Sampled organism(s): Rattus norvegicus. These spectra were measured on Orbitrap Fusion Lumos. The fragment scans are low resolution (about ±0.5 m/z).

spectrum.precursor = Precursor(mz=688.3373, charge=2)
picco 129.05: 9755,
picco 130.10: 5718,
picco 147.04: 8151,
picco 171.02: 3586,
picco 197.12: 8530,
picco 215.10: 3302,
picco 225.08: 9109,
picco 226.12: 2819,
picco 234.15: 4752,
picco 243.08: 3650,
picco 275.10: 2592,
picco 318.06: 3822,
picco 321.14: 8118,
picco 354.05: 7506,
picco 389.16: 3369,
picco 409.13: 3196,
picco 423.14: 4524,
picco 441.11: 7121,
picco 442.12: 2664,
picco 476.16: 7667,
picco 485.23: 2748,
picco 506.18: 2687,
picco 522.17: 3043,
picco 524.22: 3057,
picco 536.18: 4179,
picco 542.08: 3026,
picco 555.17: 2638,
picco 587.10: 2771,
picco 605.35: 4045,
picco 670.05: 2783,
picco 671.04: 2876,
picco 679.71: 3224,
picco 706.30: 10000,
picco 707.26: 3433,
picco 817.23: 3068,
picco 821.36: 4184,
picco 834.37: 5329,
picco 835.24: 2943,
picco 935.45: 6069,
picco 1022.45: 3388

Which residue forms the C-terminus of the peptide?
K, lysine.

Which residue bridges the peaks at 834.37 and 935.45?
Gap 101.08: threonine (T), residue mass 101.05.

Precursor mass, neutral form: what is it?
M = (m/z − 1.00728) × 2 = 1374.660 Da.

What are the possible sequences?
(-nh3)-QLESTQTESNKK
Estimated confidence: firm

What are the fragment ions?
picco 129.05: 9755 y1-H2O,
picco 130.10: 5718 n/a,
picco 147.04: 8151 y1,
picco 171.02: 3586 n/a,
picco 197.12: 8530 a2,
picco 215.10: 3302 n/a,
picco 225.08: 9109 b2,
picco 226.12: 2819 n/a,
picco 234.15: 4752 n/a,
picco 243.08: 3650 n/a,
picco 275.10: 2592 y2,
picco 318.06: 3822 n/a,
picco 321.14: 8118 n/a,
picco 354.05: 7506 b3,
picco 389.16: 3369 y3,
picco 409.13: 3196 n/a,
picco 423.14: 4524 b4-H2O,
picco 441.11: 7121 b4,
picco 442.12: 2664 b4 M+1,
picco 476.16: 7667 y4,
picco 485.23: 2748 n/a,
picco 506.18: 2687 n/a,
picco 522.17: 3043 n/a,
picco 524.22: 3057 b5-H2O,
picco 536.18: 4179 n/a,
picco 542.08: 3026 b5,
picco 555.17: 2638 n/a,
picco 587.10: 2771 n/a,
picco 605.35: 4045 y5,
picco 670.05: 2783 b6,
picco 671.04: 2876 n/a,
picco 679.71: 3224 n/a,
picco 706.30: 10000 y6,
picco 707.26: 3433 y6 M+1,
picco 817.23: 3068 n/a,
picco 821.36: 4184 n/a,
picco 834.37: 5329 y7,
picco 835.24: 2943 y7 M+1,
picco 935.45: 6069 y8,
picco 1022.45: 3388 y9

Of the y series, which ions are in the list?
y1, y2, y3, y4, y5, y6, y7, y8 and y9.

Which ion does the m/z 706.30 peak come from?
Peak m/z 706.30 -> y6: the last 6 residues (TESNKK), charge 1+.